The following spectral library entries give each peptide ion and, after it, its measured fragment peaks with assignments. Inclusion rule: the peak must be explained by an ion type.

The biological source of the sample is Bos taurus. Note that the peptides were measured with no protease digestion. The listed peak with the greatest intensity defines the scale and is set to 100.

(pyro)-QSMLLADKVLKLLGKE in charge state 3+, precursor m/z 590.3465
BEGIN PEAKS
#1 104.052 / 4 [immonium M]
#2 148.060 / 7 [y1]
#3 186.123 / 5 [int GK]
#4 244.128 / 3 [int DK]
#5 312.100 / 4 [b3-H2O]
#6 330.110 / 12 [b3]
#7 333.176 / 8 [y3]
#8 415.200 / 11 [a4]
#9 443.195 / 21 [b4]
#10 446.259 / 7 [y4]
#11 556.278 / 5 [b5]
#12 559.342 / 12 [y5]
#13 662.389 / 4 [b12²⁺]
#14 687.438 / 8 [y6]
#15 800.518 / 8 [y7]
#16 881.582 / 7 [y8-H2O]
#17 969.503 / 4 [b9]
#18 1027.684 / 8 [y9]
#19 1142.710 / 9 [y10]
#20 1195.742 / 11 [y11-H2O]
#21 1213.745 / 65 [y11]
#22 1326.830 / 100 [y12]
#23 1439.917 / 30 [y13]
#24 1570.959 / 8 [y14]
#25 1621.961 / 13 [b15]
#26 1769.017 / 95 [p]
END PEAKS
Probability correct: 0.99

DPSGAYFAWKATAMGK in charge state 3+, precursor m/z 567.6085
BEGIN PEAKS
#1 120.081 / 3 [immonium F]
#2 129.102 / 12 [y1-H2O]
#3 136.075 / 9 [immonium Y]
#4 147.112 / 2 [y1]
#5 159.091 / 3 [immonium W]
#6 185.091 / 24 [a2]
#7 186.123 / 2 [y2-H2O]
#8 195.076 / 2 [b2-H2O]
#9 204.134 / 5 [y2]
#10 213.086 / 13 [b2]
#11 216.097 / 2 [int SGA]
#12 282.108 / 2 [b3-H2O]
#13 300.118 / 6 [b3]
#14 335.173 / 2 [y3]
#15 428.177 / 2 [b5]
#16 446.738 / 2 [y8²⁺]
#17 507.258 / 3 [y5]
#18 555.791 / 10 [y10²⁺]
#19 578.295 / 10 [y6]
#20 706.389 / 13 [y7]
#21 809.344 / 2 [b8]
#22 892.469 / 11 [y8]
#23 963.507 / 19 [y9]
#24 1110.573 / 7 [y10]
#25 1273.625 / 33 [y11]
#26 1344.674 / 15 [y12]
#27 1401.693 / 61 [y13]
#28 1470.710 / 14 [y14-H2O]
#29 1488.726 / 100 [y14]
#30 1585.778 / 57 [y15]
END PEAKS
Probability correct: 0.99

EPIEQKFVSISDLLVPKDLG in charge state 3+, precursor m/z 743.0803
BEGIN PEAKS
#1 120.080 / 6 [immonium F]
#2 173.128 / 5 [int SI-CO]
#3 199.107 / 2 [a2]
#4 201.123 / 7 [int SI]
#5 209.092 / 2 [b2-H2O]
#6 226.154 / 12 [int PK]
#7 229.118 / 3 [int DL]
#8 243.133 / 3 [int IE]
#9 316.148 / 6 [int ISD]
#10 341.180 / 9 [int PKD]
#11 403.181 / 5 [int SISD]
#12 429.231 / 5 [int ISDL]
#13 432.244 / 4 [y4]
#14 440.249 / 3 [int VPKD]
#15 451.216 / 4 [b4-H2O]
#16 454.264 / 12 [int PKDL]
#17 468.243 / 2 [int PIEQ]
#18 511.286 / 2 [y5-H2O]
#19 529.296 / 100 [y5]
#20 579.274 / 7 [b5-H2O]
#21 628.364 / 36 [y6]
#22 707.367 / 3 [b6-H2O]
#23 741.448 / 21 [y7]
#24 854.437 / 13 [b7-H2O]
#25 854.532 / 7 [y8]
#26 872.444 / 3 [b7]
#27 953.504 / 24 [b8-H2O]
#28 969.557 / 8 [y9]
#29 971.514 / 5 [b8]
#30 1040.538 / 26 [b9-H2O]
#31 1056.591 / 15 [y10]
#32 1058.546 / 5 [b9]
#33 1143.633 / 2 [a10]
#34 1153.626 / 7 [b10-H2O]
#35 1171.633 / 2 [b10]
#36 1240.658 / 5 [b11-H2O]
#37 1256.699 / 4 [y12]
#38 1355.677 / 38 [b12-H2O]
#39 1373.684 / 21 [b12]
#40 1458.777 / 5 [a13]
#41 1468.766 / 11 [b13-H2O]
#42 1486.776 / 12 [b13]
#43 1599.841 / 4 [b14]
#44 2001.107 / 3 [y18]
#45 2021.090 / 15 [b18-H2O]
END PEAKS
Probability correct: 0.99

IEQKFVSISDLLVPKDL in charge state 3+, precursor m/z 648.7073
BEGIN PEAKS
#1 120.080 / 3 [immonium F]
#2 173.128 / 4 [int SI-CO]
#3 199.180 / 2 [int LL-CO]
#4 201.123 / 4 [int SI]
#5 203.066 / 1 [int SD]
#6 215.138 / 7 [a2]
#7 226.154 / 23 [int PK]
#8 227.175 / 2 [int LL]
#9 229.117 / 2 [y2-H2O]
#10 243.133 / 8 [b2]
#11 247.127 / 1 [y2]
#12 316.148 / 5 [int ISD]
#13 325.222 / 2 [int VPK]
#14 341.180 / 8 [int PKD]
#15 342.202 / 1 [int DLL]
#16 371.191 / 3 [b3]
#17 375.222 / 7 [y3]
#18 403.180 / 2 [int SISD]
#19 407.723 / 1 [b7-H2O²⁺]
#20 429.231 / 4 [int ISDL]
#21 440.249 / 1 [int VPKD]
#22 454.263 / 2 [y4-H2O]
#23 472.274 / 100 [y4]
#24 499.286 / 2 [b4]
#25 553.334 / 1 [y5-H2O]
#26 571.343 / 35 [y5]
#27 646.355 / 4 [b5]
#28 684.426 / 21 [y6]
#29 717.425 / 2 [a6]
#30 745.422 / 12 [b6]
#31 797.510 / 5 [y7]
#32 814.441 / 8 [b7-H2O]
#33 832.453 / 16 [b7]
#34 912.535 / 7 [y8]
#35 917.539 / 3 [a8]
#36 927.525 / 4 [b8-H2O]
#37 945.535 / 8 [b8]
#38 999.568 / 8 [y9]
#39 1112.655 / 1 [y10]
#40 1129.592 / 15 [b10-H2O]
#41 1147.594 / 74 [b10]
#42 1232.681 / 6 [a11]
#43 1242.663 / 4 [b11-H2O]
#44 1260.678 / 20 [b11]
#45 1373.761 / 1 [b12]
#46 1812.990 / 3 [b16]
END PEAKS
Probability correct: 0.99